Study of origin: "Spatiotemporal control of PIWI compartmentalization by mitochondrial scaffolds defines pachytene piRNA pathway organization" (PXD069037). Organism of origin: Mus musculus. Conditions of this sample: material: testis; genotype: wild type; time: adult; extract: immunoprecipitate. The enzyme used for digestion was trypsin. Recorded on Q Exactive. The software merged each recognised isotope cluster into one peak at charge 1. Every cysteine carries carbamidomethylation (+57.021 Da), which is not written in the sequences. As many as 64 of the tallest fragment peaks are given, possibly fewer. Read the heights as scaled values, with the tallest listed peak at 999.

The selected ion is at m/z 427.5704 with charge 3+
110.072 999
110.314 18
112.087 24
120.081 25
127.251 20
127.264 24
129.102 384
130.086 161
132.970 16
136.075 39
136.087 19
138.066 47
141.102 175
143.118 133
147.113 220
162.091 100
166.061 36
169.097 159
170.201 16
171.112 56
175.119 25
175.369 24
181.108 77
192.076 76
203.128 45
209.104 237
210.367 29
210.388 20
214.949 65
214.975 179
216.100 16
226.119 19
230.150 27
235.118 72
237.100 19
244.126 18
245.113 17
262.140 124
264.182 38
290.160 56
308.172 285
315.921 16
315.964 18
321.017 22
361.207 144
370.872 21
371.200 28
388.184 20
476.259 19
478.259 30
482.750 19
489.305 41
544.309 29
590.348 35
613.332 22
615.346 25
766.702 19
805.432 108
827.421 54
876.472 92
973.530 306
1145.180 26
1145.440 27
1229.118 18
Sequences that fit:
1) VAHPATNTKVDK (0.99)
Mods: none
Calculated mass: 1279.6884 Da
Matched intensity: 76%
Cleavages seen: 9 of 11
Peptide ends: one end was not made by the enzyme
Order not fixed by the main ion series: V1-A2, T6-N7
Fragment matches: 110.07 immonium H, 129.10 y1-H2O, 130.09 y1-NH3, 141.10 int. PA-CO, 143.12 a2, 147.11 y1, 169.10 int. PA, 171.11 b2, 181.11 y3^2, 209.10 int. AH, 230.15 int. TK, 235.12 int. HP, 244.13 y2-H2O, 245.11 y2-NH3, 262.14 y2, 290.16 b3-H2O, 308.17 b3, 361.21 y3, 388.18 b8-NH3^2, 476.26 b5, 478.26 y9-H2O^2, 489.31 y4, 590.35 y5, 613.33 int. PATNTK, 805.43 y7, 876.47 y8, 973.53 y9